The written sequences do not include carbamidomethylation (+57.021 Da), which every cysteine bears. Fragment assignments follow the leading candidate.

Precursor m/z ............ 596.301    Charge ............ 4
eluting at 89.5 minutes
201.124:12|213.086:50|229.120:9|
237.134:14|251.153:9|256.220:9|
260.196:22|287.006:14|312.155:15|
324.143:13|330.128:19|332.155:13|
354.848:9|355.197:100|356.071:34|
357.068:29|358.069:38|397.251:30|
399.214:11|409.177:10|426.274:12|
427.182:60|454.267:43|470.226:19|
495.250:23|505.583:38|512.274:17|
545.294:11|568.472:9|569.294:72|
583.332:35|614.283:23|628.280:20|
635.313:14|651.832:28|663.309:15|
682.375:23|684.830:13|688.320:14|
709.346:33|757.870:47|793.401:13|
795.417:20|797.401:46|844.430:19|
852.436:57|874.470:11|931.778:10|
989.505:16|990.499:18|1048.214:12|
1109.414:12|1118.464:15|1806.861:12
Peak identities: 260.196 = y2 +LK, 397.251 = y3 +H, 583.332 = y4 +W, 795.417 = y6 +PD, 852.436 = y7 +G, 989.505 = y8 +H, 495.250 = y8²⁺, 651.832 = y11²⁺ +VDV, 709.346 = y12²⁺ +D, 757.870 = y13²⁺ +P, 505.583 = y13³⁺, 793.401 = y14²⁺ +A, 355.197 = b3 +GPK[+72.0211], 454.267 = b4 +V, 569.294 = b5 +D, 682.375 = b6 +I, 797.401 = b7 +D, 426.274 = a4, 201.124 = internal-DI-CO, 213.086 = internal-PD, 229.120 = internal-DI, 237.134 = internal-VH, 312.155 = internal-PDV, 324.143 = internal-WH, 330.128 = internal-DVD, 427.182 = internal-PDVD, 512.274 = internal-PK[+72.0211]VD, 663.309 = internal-PDVDVH, 990.499 = y8 13C
Suggested sequence: GPK[+72.0211]VDIDAPDVDVHGPDWHLK
Reliability: 65%
Also possible: none of these, probability 35%
Precursor neutral mass: 2381.175 Da

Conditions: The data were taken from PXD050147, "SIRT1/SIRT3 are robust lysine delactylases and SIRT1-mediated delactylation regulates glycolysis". Organism of origin: Homo sapiens. Digestion protease: trypsin. Spectra were acquired by HCD fragmentation; the instrument was Q Exactive HF.